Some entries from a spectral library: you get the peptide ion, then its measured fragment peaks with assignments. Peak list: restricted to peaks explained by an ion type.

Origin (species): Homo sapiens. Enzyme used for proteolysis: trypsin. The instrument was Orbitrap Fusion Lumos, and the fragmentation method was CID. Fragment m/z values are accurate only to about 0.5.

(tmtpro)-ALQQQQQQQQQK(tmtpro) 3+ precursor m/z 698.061
354.3	8	y3^2+
376.2	13	b1
451.3	100	y1
452.2	16	y1 isotope
482.4	13	y5^2+
489.3	10	b2
501.4	22	b6^2+
546.3	26	y6^2+
562.4	9	y2-NH3
565.5	43	b7^2+
579.4	79	y2
580.3	17	y2 isotope
610.4	7	y7^2+
617.5	28	b3
629.4	43	b8^2+
674.4	9	y8^2+
689.5	12	y3-H2O
707.4	27	y3
745.5	18	b4
757.4	80	b10^2+
818.5	9	y4-NH3
821.9	66	b11^2+
835.4	31	y4
873.5	35	b5
874.4	10	b5 isotope
963.5	14	y5
1001.6	38	b6
1002.6	15	b6 isotope
1129.6	38	b7
1130.7	20	b7 isotope
1257.7	21	b8
1258.6	8	b8 isotope
1385.7	10	b9
1386.7	8	b9 isotope
Conf.: 99%

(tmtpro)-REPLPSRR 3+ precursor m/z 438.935
175.2	7	y1
418.9	24	y7-H2O^2+
433.2	100	p-H2O^3+
570.8	20	b7^2+
Conf.: 85%

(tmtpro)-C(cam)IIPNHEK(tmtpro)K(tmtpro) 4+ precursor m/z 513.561
451.3	21	y1
575.4	11	y4^2+
578.4	20	b2
632.4	100	y5^2+
680.9	32	y6^2+
691.4	81	b3
Conf.: 99%

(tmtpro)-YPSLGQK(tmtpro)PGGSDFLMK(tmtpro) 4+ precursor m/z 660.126
451.3	49	y1
452.4	10	y1 isotope
582.4	58	y2
606.2	9	y11^3+
628.5	37	y9^2+
691.9	100	y14^3+ or b7^2+
695.4	7	y3
972.3	7	b13^2+
1255.7	8	y9
Conf.: 99%